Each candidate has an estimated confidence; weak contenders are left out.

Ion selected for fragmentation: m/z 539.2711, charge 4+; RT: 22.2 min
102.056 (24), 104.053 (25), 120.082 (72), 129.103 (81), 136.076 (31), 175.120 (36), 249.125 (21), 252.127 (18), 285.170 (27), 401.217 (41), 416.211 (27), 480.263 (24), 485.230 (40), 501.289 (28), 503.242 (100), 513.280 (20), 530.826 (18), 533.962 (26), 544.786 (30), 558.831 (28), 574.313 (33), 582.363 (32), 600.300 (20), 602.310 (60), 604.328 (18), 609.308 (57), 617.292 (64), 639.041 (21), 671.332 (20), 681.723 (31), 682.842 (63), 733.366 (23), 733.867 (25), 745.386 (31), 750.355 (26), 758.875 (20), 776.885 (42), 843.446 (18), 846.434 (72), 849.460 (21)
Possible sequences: {"RQMSVSTFEEITKSEPER": "99%"}
Molecular formula: C90H148N26O33S
Bonds covered: 14 of 17
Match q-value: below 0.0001
Source protein: Large ribosomal subunit protein uL2 (rplB, A0A8S0WLR4)
Species: Acididesulfobacillus acetoxydans
Order not fixed by the main ion series: R1-Q2, S14-E15, P16-E17
Assignments: 175.120 y1, 401.217 y3, 617.292 y5, 745.386 y6, 846.434 y7, 480.263 y8 2+, 544.786 y9 2+, 609.308 y10 2+, 682.842 y11 2+, 733.366 y12 2+, 776.885 y13 2+, 285.170 b2, 416.211 b3, 503.242 b4, 252.127 b4 2+, 602.310 b5, 600.300 y10-H2O 2+, 485.230 b4-H2O, 671.332 b6-H2O, 574.313 a5, 249.125 TF internal, 102.056 imm E, 104.053 imm M, 120.082 imm F, 733.867 y12 2+ iso1

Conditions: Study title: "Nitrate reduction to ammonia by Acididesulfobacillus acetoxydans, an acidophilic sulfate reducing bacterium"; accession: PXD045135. Taxon: Acididesulfobacillus acetoxydans. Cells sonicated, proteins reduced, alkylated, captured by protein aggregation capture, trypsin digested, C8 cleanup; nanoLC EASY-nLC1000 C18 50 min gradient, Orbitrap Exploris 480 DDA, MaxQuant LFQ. Proteolysis was carried out with trypsin. These are HCD spectra acquired on Orbitrap Exploris 480.